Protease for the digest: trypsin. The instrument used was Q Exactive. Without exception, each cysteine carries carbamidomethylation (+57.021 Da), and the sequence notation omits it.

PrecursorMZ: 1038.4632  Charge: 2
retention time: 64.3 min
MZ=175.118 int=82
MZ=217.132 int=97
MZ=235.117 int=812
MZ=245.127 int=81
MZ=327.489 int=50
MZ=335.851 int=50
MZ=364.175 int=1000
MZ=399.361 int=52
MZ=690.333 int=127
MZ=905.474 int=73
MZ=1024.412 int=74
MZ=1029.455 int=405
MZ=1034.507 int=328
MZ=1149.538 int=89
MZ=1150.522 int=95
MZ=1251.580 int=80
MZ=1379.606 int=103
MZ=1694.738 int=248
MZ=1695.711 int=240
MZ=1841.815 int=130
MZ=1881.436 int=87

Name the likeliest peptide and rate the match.
HPFWEETN(deam)ESKPMWTR (high)

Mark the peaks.
175.12 [y1], 690.33 [y5], 905.47 [y7], 1034.51 [y8], 1149.54 [y9], 1379.61 [y11], 1694.74 [y13], 1841.82 [y14], 235.12 [b2], 364.18 [b3-H2O], 1024.41 [b8-H2O], 1029.46 [prec-H2O++], 217.13 [internal PF-CO], 245.13 [internal PF]